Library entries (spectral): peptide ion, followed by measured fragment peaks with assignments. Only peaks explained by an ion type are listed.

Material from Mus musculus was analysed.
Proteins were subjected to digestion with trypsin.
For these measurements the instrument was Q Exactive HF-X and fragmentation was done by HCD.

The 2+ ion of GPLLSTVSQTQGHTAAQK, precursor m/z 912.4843
(127.087,21) [a2+] (129.102,11) [y1-H2O+] (147.113,12) [y1+] (155.082,54) [b2+] (240.170,23) [a3+] (258.145,12) [y2-NH3+] (268.166,100) [b3+] (346.209,19) [y3+]
(353.255,43) [a4+] (381.250,26) [b4+] (417.246,18) [y4+] (468.282,13) [b5+] (518.293,23) [y5+] (650.388,13) [b7-H2O+] (655.353,14) [y6+] (712.373,26) [y7+]
(778.906,12) [y15++] (840.428,16) [y8+] (941.478,33) [y9+] (1052.515,13) [y10-NH3+] (1069.538,17) [y10+] (1156.570,96) [y11+] (1255.641,34) [y12+] (1356.683,32) [y13+]
(1443.718,61) [y14+]
Confidence: 0.99